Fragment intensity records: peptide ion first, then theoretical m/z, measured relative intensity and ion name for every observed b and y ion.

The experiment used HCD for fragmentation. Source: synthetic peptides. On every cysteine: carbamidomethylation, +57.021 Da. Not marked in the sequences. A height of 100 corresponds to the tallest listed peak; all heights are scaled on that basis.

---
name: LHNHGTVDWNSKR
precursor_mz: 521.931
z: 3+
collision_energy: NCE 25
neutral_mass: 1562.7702
Mz: [175.119, 251.150, 252.648, 330.664, 345.688, 365.193, 380.198, 390.246, 403.201, 437.712, 452.735, 503.259, 504.289, 530.752, 531.770, 600.299, 657.321, 660.321, 690.368, 695.337, 725.850, 805.395, 874.417, 904.464, 1062.533]
relInt: [21.8, 40.5, 7.5, 12.6, 40.2, 6.0, 9.3, 16.6, 10.3, 21.4, 9.6, 25.0, 22.3, 5.4, 18.4, 26.1, 100.0, 8.4, 12.0, 6.8, 15.0, 20.3, 23.8, 6.1, 5.2]
label: ["y1", "b2", "y4^2", "b6^2", "y5^2", "b3", "b7^2", "y3", "y6^2", "b8^2", "y7^2", "y8^2", "y4", "b9^2", "y9^2", "y10^2", "y11^2", "b6", "y5", "b12^2", "y12^2", "y6", "b8", "y7", "y9"]

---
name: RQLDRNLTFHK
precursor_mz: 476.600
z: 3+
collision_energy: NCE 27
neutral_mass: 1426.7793
Mz: [147.113, 284.172, 335.193, 392.215, 398.251, 431.240, 448.757, 458.262, 499.281, 513.278, 532.288, 572.815, 636.346, 641.344, 759.415, 1144.622]
relInt: [21.0, 4.0, 5.2, 2.2, 1.0, 1.1, 2.2, 8.4, 7.9, 9.9, 2.2, 47.4, 1.5, 100.0, 1.6, 1.0]
label: ["y1", "y2", "b5^2", "b6^2", "b3", "y3", "b7^2", "y7^2", "b8^2", "b4", "y4", "b9^2", "y10^2", "b10^2", "y6", "b9"]

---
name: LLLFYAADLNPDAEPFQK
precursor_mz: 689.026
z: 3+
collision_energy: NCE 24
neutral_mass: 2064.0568
Mz: [147.113, 227.175, 340.259, 466.230, 487.328, 519.293, 650.391, 719.372, 834.399, 907.492, 931.452, 1020.576, 1045.495, 1134.619]
relInt: [20.2, 46.6, 10.1, 100.0, 7.9, 28.7, 9.0, 17.8, 15.0, 18.3, 92.5, 12.4, 13.6, 8.6]
label: ["y1", "b2", "b3", "y8^2", "b4", "y4", "b5", "y6", "y7", "b8", "y8", "b9", "y9", "b10"]

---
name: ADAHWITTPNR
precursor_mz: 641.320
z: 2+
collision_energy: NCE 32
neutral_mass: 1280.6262
Mz: [175.119, 187.071, 258.108, 289.162, 386.215, 395.167, 487.262, 512.770, 548.288, 581.247, 588.310, 605.802, 694.331, 701.394, 795.378, 887.473, 896.426, 1024.532, 1095.569, 1107.522]
relInt: [7.6, 3.1, 1.4, 0.7, 13.0, 46.6, 12.0, 28.2, 18.5, 25.7, 50.7, 4.1, 10.1, 80.2, 2.1, 100.0, 1.5, 4.6, 0.9, 0.5]
label: ["y1", "b2", "b3", "y2", "y3", "b4", "y4", "y8^2", "y9^2", "b5", "y5", "y10^2", "b6", "y6", "b7", "y7", "b8", "y8", "y9", "b10"]

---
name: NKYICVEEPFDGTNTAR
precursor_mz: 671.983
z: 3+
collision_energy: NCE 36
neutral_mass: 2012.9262
Mz: [136.074, 175.119, 243.145, 246.156, 340.165, 347.204, 406.208, 461.247, 489.736, 519.293, 562.294, 619.316, 679.323, 698.316, 734.343, 778.392, 881.411, 907.434, 978.464, 1036.477, 1107.506, 1236.549]
relInt: [14.7, 33.2, 12.0, 8.7, 6.5, 5.1, 20.2, 12.2, 13.1, 18.9, 9.7, 100.0, 15.6, 2.4, 78.8, 11.8, 41.2, 7.9, 56.0, 6.6, 6.2, 5.3]
label: ["imm. Y", "y1", "b2", "y2", "b5^2", "y3", "b3", "y4", "y9^2", "b4", "y5", "y6", "b5", "b11^2", "y7", "b6", "y8", "b7", "y9", "b8", "y10", "y11"]

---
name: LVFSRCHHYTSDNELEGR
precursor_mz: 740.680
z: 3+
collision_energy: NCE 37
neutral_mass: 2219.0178
Mz: [175.119, 213.160, 232.140, 361.183, 450.729, 474.267, 519.259, 600.790, 603.361, 651.314, 660.794, 717.353, 752.344, 763.392, 809.365, 832.380, 873.886, 900.451, 919.412, 930.906, 1004.440, 1020.459, 1037.510, 1053.974, 1183.523, 1320.582]
relInt: [16.2, 14.0, 39.4, 5.9, 3.1, 18.6, 23.9, 6.1, 7.6, 2.8, 8.3, 49.7, 6.9, 12.1, 7.5, 11.4, 6.3, 100.0, 37.0, 7.6, 46.0, 80.7, 13.2, 13.2, 64.6, 6.8]
label: ["y1", "b2", "y2", "y3", "b7^2", "y4", "b8^2", "b9^2", "b5", "b10^2", "y11^2", "y6", "b12^2", "b6", "b13^2", "y7", "b14^2", "b7", "y8", "y15^2", "y16^2", "y9", "b8", "y17^2", "y10", "y11"]

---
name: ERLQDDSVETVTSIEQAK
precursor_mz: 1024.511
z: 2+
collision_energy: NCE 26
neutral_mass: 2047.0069
Mz: [218.150, 346.208, 475.251, 588.335, 642.321, 675.367, 757.348, 776.415, 875.483, 943.448, 951.458, 959.989, 1072.491, 1105.573, 1173.538, 1272.607, 1291.674, 1406.701, 1573.770]
relInt: [42.5, 43.6, 59.4, 15.3, 94.1, 20.8, 100.0, 49.0, 11.4, 45.7, 31.7, 19.4, 37.7, 14.7, 18.0, 38.2, 50.3, 54.7, 16.1]
label: ["y2", "y3", "y4", "y5", "b5", "y6", "b6", "y7", "y8", "b8", "b17^2", "y17^2", "b9", "y10", "b10", "b11", "y12", "y13", "b14"]